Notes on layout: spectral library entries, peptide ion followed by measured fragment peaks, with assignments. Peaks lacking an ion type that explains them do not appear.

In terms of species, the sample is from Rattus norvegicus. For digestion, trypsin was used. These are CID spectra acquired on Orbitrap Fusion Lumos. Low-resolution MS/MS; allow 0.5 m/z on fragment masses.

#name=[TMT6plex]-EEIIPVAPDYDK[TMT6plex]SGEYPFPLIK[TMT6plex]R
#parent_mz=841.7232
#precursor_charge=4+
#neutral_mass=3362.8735
488.19, 127 b2
550.59, 114 y7 2+
601.31, 230 b3
631.90, 778 y12 3+ or y8 2+
714.36, 464 b4
724.71, 999 y14 3+
763.10, 102 y15 3+
768.73, 81 y11 2+
795.19, 402 y16 3+
855.63, 124 y5
884.39, 562 y19 3+
905.96, 81 b12-H2O 2+
910.46, 97 b6
922.01, 323 y20 3+
981.55, 98 b7
986.93, 57 b14 2+
1051.65, 173 b15 2+
1192.41, 406 y16 2+
1227.85, 60 y17 2+
END
Est. probability: 0.99

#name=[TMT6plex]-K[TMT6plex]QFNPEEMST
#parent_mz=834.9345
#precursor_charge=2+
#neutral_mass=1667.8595
587.59, 100 b1
601.78, 306 b6 2+
666.38, 999 b7 2+
675.24, 24 y6-H2O
693.25, 106 y6
715.44, 42 b2
731.92, 739 b8 2+
766.47, 251 b9-H2O 2+
775.42, 645 b9 2+
826.10, 174 precursor-H2O 2+
862.57, 64 b3
976.61, 406 b4
1202.63, 42 b6
1331.70, 47 b7
END
Est. probability: 0.99